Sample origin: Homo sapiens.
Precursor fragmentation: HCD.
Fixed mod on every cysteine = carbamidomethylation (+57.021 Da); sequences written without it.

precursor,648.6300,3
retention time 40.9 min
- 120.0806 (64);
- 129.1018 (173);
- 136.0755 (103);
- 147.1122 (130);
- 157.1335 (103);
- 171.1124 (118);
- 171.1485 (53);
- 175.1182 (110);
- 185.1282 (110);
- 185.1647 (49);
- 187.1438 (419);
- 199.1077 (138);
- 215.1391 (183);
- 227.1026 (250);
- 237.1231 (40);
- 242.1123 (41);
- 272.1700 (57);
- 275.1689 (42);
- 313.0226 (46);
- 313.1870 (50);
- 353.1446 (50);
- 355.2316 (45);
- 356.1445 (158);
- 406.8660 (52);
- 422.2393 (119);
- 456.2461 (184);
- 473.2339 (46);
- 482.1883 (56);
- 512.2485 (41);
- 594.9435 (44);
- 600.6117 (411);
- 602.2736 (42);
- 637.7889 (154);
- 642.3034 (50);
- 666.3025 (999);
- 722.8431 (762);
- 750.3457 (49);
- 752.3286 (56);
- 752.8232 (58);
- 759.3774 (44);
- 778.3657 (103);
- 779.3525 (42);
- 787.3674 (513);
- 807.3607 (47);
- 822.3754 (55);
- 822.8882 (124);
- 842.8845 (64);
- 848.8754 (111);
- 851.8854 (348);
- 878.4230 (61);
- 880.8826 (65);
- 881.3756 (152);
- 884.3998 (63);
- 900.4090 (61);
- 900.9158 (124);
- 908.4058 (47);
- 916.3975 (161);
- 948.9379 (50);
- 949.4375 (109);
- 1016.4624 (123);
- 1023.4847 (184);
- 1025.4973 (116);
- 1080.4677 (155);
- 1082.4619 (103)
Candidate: SGPEELGAEEEMEAGRPR
Estimated confidence: 0.99
Mods: none
Theoretical neutral mass: 1942.8691 Da
Matched intensity: 47%
Protein match: von Hippel-Lindau disease tumor suppressor (VHL, P40337)
Residues: 43-60
Protein's organism: Homo sapiens
Measured neutral mass: 1942.868 Da
Order not shown by the fragments: S1-G2, E11-R16
Annotation: 175.1182 y1, 242.1123 b3, 272.1700 y2, 353.1446 b4-H2O, 356.1445 internal-PEE, 473.2339 y8++, 482.1883 b5-H2O, 600.6117 y16+++, 602.2736 y10++, 637.7889 y11++, 666.3025 y12++, 722.8431 y13++, 778.3657 y14-H2O++, 787.3674 y14++, 842.8845 y15-H2O++, 851.8854 y15++, 900.4090 y16++, 900.9158 y16++ M+1